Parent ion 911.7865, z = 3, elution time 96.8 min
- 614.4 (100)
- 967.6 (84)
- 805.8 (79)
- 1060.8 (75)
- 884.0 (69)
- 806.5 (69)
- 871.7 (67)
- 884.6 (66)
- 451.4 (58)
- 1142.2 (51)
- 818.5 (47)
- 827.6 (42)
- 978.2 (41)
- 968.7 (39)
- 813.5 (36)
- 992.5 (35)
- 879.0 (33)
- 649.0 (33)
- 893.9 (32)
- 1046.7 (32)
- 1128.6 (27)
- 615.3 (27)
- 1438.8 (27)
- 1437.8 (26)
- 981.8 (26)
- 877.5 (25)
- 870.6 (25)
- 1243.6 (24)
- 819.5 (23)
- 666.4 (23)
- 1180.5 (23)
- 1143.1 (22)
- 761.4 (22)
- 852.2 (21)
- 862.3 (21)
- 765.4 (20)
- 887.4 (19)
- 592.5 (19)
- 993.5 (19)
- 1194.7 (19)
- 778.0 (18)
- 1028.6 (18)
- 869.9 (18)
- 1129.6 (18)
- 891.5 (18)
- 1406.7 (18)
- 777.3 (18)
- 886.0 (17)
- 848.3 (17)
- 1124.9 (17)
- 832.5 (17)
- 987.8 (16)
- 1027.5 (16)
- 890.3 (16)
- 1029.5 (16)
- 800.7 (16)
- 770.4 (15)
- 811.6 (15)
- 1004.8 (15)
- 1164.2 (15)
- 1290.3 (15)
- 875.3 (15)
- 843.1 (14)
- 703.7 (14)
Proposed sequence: [+304.2071]-TFIFSDLDYM[+15.9949]GMSSGFYK[+304.2071]
Confidence: secure
Molecular formula: C114[13C]14H187N21[15N]4O36S2
Error: +0.5 ppm
Intensity explained: 43%
Cleavages seen: 12 of 17
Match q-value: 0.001
Source protein: Tryptophan--tRNA ligase, cytoplasmic (WARS1, P23381)
Residues: 232-249
Peak identities: y1 at 451.4, y2 at 614.4, y2 M+1 at 615.3, b3 at 666.4, y3 at 761.4, b10²⁺ at 777.3, b11²⁺ at 805.8, b4 at 813.5, y4 at 818.5, y4 M+1 at 819.5, b12²⁺ at 871.7, b15-H2O²⁺ at 978.2, y6 at 992.5, y6 M+1 at 993.5, b16²⁺ at 1060.8, b7 at 1128.6, b7 M+1 at 1129.6, b17²⁺ at 1142.2, y8 at 1180.5, b8 at 1243.6, b9 at 1406.7

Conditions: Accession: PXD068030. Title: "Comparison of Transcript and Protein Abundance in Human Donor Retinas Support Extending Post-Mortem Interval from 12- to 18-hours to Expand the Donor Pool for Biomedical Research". The specimen is from Homo sapiens. Experimental condition: material: retina (macular punch inferior to fovea); mixed in multiplex: post-mortem interval 12 h and 18 h, 7 donors; fraction: high pH fraction 33% acetonitrile. The digest was prepared with trypsin. Mass spectrometer Orbitrap Eclipse, fragmentation CID. MS2 resolution: low (0.5 m/z tolerance).